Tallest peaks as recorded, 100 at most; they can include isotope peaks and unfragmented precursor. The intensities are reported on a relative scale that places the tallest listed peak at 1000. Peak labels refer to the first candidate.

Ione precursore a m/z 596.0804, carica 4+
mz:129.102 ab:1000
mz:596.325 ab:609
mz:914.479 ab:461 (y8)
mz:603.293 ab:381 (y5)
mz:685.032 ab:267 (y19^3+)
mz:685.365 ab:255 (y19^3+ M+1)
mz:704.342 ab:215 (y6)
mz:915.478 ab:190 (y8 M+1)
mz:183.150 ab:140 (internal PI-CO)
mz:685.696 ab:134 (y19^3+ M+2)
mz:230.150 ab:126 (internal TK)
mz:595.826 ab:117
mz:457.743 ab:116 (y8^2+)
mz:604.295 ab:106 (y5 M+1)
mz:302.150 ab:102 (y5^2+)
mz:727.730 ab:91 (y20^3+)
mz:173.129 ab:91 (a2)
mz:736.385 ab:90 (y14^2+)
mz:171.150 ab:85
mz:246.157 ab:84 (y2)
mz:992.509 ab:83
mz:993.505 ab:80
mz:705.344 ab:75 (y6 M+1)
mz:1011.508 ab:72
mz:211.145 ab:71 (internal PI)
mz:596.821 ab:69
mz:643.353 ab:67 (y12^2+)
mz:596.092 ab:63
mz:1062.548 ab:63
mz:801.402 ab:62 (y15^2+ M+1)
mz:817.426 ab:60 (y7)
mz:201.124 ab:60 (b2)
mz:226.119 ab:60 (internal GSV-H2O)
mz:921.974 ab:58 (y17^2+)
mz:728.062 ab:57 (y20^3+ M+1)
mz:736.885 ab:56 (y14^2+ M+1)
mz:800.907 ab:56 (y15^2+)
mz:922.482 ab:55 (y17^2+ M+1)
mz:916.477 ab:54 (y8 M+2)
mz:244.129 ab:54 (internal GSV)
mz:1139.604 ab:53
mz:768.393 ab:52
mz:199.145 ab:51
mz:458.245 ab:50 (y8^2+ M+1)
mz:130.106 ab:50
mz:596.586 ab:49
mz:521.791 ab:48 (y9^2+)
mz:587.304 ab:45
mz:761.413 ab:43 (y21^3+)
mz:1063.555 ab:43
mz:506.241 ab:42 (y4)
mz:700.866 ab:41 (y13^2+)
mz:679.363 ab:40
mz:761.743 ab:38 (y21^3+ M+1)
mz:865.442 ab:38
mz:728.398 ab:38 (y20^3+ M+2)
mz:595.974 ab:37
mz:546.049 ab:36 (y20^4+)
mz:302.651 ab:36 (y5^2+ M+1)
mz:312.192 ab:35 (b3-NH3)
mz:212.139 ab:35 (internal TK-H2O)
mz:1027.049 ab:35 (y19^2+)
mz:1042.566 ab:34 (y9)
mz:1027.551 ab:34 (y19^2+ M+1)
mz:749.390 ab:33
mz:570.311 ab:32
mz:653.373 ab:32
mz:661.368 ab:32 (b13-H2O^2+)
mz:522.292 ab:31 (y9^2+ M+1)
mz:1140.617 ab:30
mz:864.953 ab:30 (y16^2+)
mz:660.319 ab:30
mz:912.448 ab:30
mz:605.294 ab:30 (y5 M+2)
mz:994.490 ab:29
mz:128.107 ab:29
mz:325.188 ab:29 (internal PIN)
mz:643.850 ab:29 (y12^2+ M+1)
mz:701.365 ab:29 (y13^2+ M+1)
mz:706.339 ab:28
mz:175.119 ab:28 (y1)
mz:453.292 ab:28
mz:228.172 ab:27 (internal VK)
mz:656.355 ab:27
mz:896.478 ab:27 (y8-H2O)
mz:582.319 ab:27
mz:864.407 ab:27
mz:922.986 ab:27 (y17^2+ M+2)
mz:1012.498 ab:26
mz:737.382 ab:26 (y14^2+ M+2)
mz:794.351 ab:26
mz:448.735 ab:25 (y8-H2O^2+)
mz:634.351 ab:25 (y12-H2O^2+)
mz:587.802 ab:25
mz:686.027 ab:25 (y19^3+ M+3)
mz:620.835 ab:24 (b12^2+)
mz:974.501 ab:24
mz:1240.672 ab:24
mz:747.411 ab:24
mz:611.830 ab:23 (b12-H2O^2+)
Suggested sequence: VTKPINKEADGSVKPITPMEAR (0.99)
Modified residues: none
Theoretical neutral mass: 2380.2784 Da
Intensity explained: 59%
Backbone bonds with an ion: 18 of 21
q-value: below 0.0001
Taxon: Methanococcus maripaludis
Precursor neutral mass: 2380.292 Da
Order not shown by the fragments: P4-I5, G11-S12, M19-E20

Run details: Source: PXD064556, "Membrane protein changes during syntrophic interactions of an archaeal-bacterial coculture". The study covers Nitratidesulfovibrio vulgaris str. Hildenborough and Methanococcus maripaludis S2. Recorded for this sample: treatment: monoculture; material: whole cells; medium: CCMA medium, anaerobic, 37 °C; time: stationary phase. Proteins were subjected to digestion with trypsin. Instrument: Orbitrap Exploris 480, HCD.